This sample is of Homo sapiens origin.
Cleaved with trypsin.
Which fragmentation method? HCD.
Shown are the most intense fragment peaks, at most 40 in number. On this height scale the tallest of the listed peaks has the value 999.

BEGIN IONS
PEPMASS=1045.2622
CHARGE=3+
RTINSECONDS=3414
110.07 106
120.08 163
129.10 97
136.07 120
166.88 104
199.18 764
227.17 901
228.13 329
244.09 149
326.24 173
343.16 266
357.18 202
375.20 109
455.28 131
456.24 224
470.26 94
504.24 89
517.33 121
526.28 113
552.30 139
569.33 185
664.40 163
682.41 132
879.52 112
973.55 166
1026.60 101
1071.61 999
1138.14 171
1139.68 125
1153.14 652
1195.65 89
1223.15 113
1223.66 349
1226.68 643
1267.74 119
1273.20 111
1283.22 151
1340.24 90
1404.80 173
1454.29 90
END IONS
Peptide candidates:
- IIVENLFYPVTLDVLHQIFSKFGTVLK (confidence 99%)
Mods: none
Molecular formula: C152H237N33O38
Backbone bonds with an ion: 15 of 26
Protein match: Polypyrimidine tract-binding protein 1 (PTBP1, P26599)
Residues: 186-212
Protein's organism: Homo sapiens
Observed mass: 3132.765 Da
Residues whose order the peaks leave open: P9-V10, T11-L15, S20-K21, G23-K27
Peaks accounted for: 517.33 y5, 664.40 y6, 879.52 y8, 1026.60 y9, 1139.68 y10, 1267.74 y11, 1404.80 y12, 973.55 y17 2+, 1071.61 y19 2+, 1153.14 y20 2+, 1226.68 y21 2+, 1283.22 y22 2+, 1340.24 y23 2+, 1454.29 y25 2+, 227.17 b2, 326.24 b3, 455.28 b4, 569.33 b5, 682.41 b6, 129.10 y1-H2O, 552.30 b5-NH3, 199.18 a2, 228.13 NL internal, 244.09 EN internal, 343.16 VEN internal, 357.18 ENL internal, 375.20 NLF internal, 456.24 IVEN internal, 504.24 ENLF internal, 526.28 PVTLD internal, 110.07 immonium H, 120.08 immonium F, 136.07 immonium Y